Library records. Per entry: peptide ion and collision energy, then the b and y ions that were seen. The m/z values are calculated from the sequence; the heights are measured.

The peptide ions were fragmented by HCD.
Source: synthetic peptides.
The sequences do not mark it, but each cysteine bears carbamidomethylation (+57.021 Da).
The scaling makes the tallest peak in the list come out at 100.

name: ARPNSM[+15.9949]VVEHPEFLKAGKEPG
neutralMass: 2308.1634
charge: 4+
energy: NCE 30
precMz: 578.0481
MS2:
m/z=173.092, ab=100, ion=y2
m/z=228.146, ab=4, ion=b2
m/z=337.158, ab=28, ion=b6++
m/z=343.695, ab=12, ion=y7++
m/z=386.692, ab=12, ion=b7++
m/z=436.226, ab=8, ion=b8++
m/z=437.235, ab=8, ion=y12+++
m/z=439.241, ab=8, ion=b4
m/z=473.771, ab=8, ion=y9++
m/z=487.251, ab=20, ion=y5
m/z=513.272, ab=12, ion=y14+++
m/z=526.273, ab=24, ion=b5
m/z=538.293, ab=4, ion=y10++
m/z=546.295, ab=8, ion=y15+++
m/z=558.288, ab=40, ion=y6
m/z=569.277, ab=24, ion=b10++
m/z=586.819, ab=36, ion=y11++
m/z=608.314, ab=4, ion=b16+++
m/z=655.349, ab=24, ion=y12++
m/z=670.019, ab=8, ion=b18+++
m/z=673.309, ab=28, ion=b6
m/z=682.325, ab=20, ion=b12++
m/z=686.383, ab=24, ion=y7
m/z=694.682, ab=8, ion=y19+++
m/z=713.034, ab=24, ion=b19+++
m/z=719.870, ab=28, ion=y13++
m/z=755.859, ab=36, ion=b13++
m/z=769.404, ab=32, ion=y14++
m/z=772.377, ab=24, ion=b7
m/z=812.401, ab=28, ion=b14++
m/z=818.938, ab=16, ion=y15++
m/z=1137.547, ab=4, ion=b10
m/z=1172.631, ab=12, ion=y11
END

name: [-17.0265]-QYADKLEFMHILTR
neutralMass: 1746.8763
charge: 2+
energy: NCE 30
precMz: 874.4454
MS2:
m/z=175.119, ab=22, ion=y1
m/z=275.103, ab=3, ion=b2
m/z=276.167, ab=16, ion=y2
m/z=346.140, ab=6, ion=b3
m/z=389.251, ab=37, ion=y3
m/z=461.167, ab=4, ion=b4
m/z=502.335, ab=20, ion=y4
m/z=523.776, ab=4, ion=y8++
m/z=580.318, ab=6, ion=y9++
m/z=589.262, ab=9, ion=b5
m/z=639.394, ab=41, ion=y5
m/z=644.366, ab=56, ion=y10++
m/z=701.879, ab=12, ion=y11++
m/z=702.346, ab=40, ion=b6
m/z=737.398, ab=8, ion=y12++
m/z=770.434, ab=40, ion=y6
m/z=831.388, ab=21, ion=b7
m/z=917.503, ab=66, ion=y7
m/z=978.457, ab=7, ion=b8
m/z=1046.545, ab=100, ion=y8
m/z=1109.497, ab=4, ion=b9
m/z=1159.629, ab=77, ion=y9
m/z=1246.556, ab=9, ion=b10
m/z=1287.724, ab=8, ion=y10
m/z=1359.640, ab=12, ion=b11
m/z=1472.724, ab=6, ion=b12
END

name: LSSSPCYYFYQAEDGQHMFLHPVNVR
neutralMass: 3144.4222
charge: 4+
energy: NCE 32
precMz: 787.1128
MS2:
m/z=175.119, ab=18, ion=y1
m/z=201.123, ab=32, ion=b2
m/z=274.187, ab=4, ion=y2
m/z=288.155, ab=2, ion=b3
m/z=292.679, ab=14, ion=y5++
m/z=361.209, ab=4, ion=y6++
m/z=375.187, ab=4, ion=b4
m/z=388.230, ab=8, ion=y3
m/z=417.226, ab=3, ion=y10+++
m/z=478.919, ab=5, ion=y12+++
m/z=487.299, ab=5, ion=y4
m/z=491.285, ab=2, ion=y8++
m/z=517.261, ab=3, ion=y13+++
m/z=556.805, ab=4, ion=y9++
m/z=560.275, ab=3, ion=y14+++
m/z=583.955, ab=3, ion=y15+++
m/z=584.352, ab=100, ion=y5
m/z=625.335, ab=16, ion=y10++
m/z=632.271, ab=2, ion=b6
m/z=680.995, ab=4, ion=y17+++
m/z=717.875, ab=28, ion=y12++
m/z=721.410, ab=40, ion=y6
m/z=730.018, ab=4, ion=y18+++
m/z=775.388, ab=23, ion=y13++
m/z=795.334, ab=4, ion=b7
m/z=834.494, ab=15, ion=y7
m/z=838.727, ab=2, ion=y20+++
m/z=839.910, ab=22, ion=y14++
m/z=875.428, ab=48, ion=y15++
m/z=924.421, ab=17, ion=y22+++
m/z=939.457, ab=16, ion=y16++
m/z=958.398, ab=5, ion=b8
m/z=981.563, ab=20, ion=y8
m/z=1020.989, ab=28, ion=y17++
m/z=1094.523, ab=22, ion=y18++
m/z=1105.466, ab=2, ion=b9
m/z=1112.603, ab=12, ion=y9
m/z=1176.055, ab=14, ion=y19++
m/z=1249.662, ab=7, ion=y10
m/z=1257.587, ab=11, ion=y20++
m/z=1268.529, ab=1, ion=b10
m/z=1337.602, ab=4, ion=y21++
m/z=1434.742, ab=5, ion=y12
m/z=1467.625, ab=1, ion=b12
END

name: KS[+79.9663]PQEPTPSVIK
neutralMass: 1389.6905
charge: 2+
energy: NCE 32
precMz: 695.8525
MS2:
m/z=147.113, ab=33, ion=y1
m/z=260.197, ab=33, ion=y2
m/z=296.101, ab=38, ion=b2
m/z=359.265, ab=5, ion=y3
m/z=446.297, ab=4, ion=y4
m/z=521.212, ab=5, ion=b4
m/z=543.350, ab=36, ion=y5
m/z=548.306, ab=28, ion=y10++
m/z=644.398, ab=6, ion=y6
m/z=650.255, ab=13, ion=b5
m/z=741.451, ab=80, ion=y7
m/z=848.355, ab=12, ion=b7
m/z=870.493, ab=31, ion=y8
m/z=998.552, ab=8, ion=y9
m/z=1032.440, ab=6, ion=b9
m/z=1095.604, ab=100, ion=y10
m/z=1131.508, ab=7, ion=b10
m/z=1244.592, ab=6, ion=b11
END

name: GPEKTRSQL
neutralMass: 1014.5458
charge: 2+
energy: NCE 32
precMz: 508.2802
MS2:
m/z=132.102, ab=7, ion=y1
m/z=155.081, ab=51, ion=b2
m/z=284.124, ab=35, ion=b3
m/z=366.722, ab=8, ion=y6++
m/z=412.219, ab=7, ion=b4
m/z=442.733, ab=37, ion=b8++
m/z=479.769, ab=39, ion=y8++
m/z=503.294, ab=13, ion=y4
m/z=604.341, ab=86, ion=y5
m/z=669.368, ab=9, ion=b6
m/z=732.436, ab=100, ion=y6
m/z=861.479, ab=78, ion=y7
END

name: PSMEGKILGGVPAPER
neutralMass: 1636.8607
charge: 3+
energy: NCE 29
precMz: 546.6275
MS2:
m/z=175.119, ab=4, ion=y1
m/z=185.092, ab=9, ion=b2
m/z=201.111, ab=1, ion=y3++
m/z=285.156, ab=42, ion=y5++
m/z=316.133, ab=2, ion=b3
m/z=372.191, ab=3, ion=b7++
m/z=401.214, ab=17, ion=y3
m/z=428.733, ab=3, ion=b8++
m/z=445.175, ab=7, ion=b4
m/z=472.251, ab=7, ion=y4
m/z=485.755, ab=3, ion=b10++
m/z=535.289, ab=11, ion=b11++
m/z=569.304, ab=100, ion=y5
m/z=630.292, ab=7, ion=b6
m/z=661.875, ab=4, ion=y13++
m/z=668.373, ab=2, ion=y6
m/z=725.394, ab=8, ion=y7
m/z=727.395, ab=13, ion=y14++
m/z=743.376, ab=6, ion=b7
m/z=770.911, ab=20, ion=y15++
m/z=782.416, ab=22, ion=y8
m/z=856.460, ab=2, ion=b8
m/z=895.500, ab=10, ion=y9
m/z=970.503, ab=7, ion=b10
m/z=1008.584, ab=4, ion=y10
m/z=1069.571, ab=13, ion=b11
END

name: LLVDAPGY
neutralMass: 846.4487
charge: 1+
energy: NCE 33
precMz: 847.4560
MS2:
m/z=182.081, ab=2, ion=y1
m/z=227.175, ab=24, ion=b2
m/z=239.103, ab=4, ion=y2
m/z=326.244, ab=3, ion=b3
m/z=336.155, ab=100, ion=y3
m/z=407.193, ab=12, ion=y4
m/z=441.271, ab=11, ion=b4
m/z=512.308, ab=4, ion=b5
END

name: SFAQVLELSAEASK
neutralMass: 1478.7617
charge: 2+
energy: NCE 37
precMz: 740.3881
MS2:
m/z=147.113, ab=13, ion=y1
m/z=234.145, ab=23, ion=y2
m/z=235.108, ab=100, ion=b2
m/z=305.182, ab=31, ion=y3
m/z=306.145, ab=34, ion=b3
m/z=434.225, ab=27, ion=y4
m/z=505.262, ab=26, ion=y5
m/z=533.272, ab=7, ion=b5
m/z=592.294, ab=41, ion=y6
m/z=646.356, ab=1, ion=b6
m/z=705.378, ab=30, ion=y7
m/z=834.420, ab=30, ion=y8
m/z=947.504, ab=53, ion=y9
m/z=1046.552, ab=21, ion=b10
m/z=1174.631, ab=4, ion=y11
m/z=1245.668, ab=4, ion=y12
END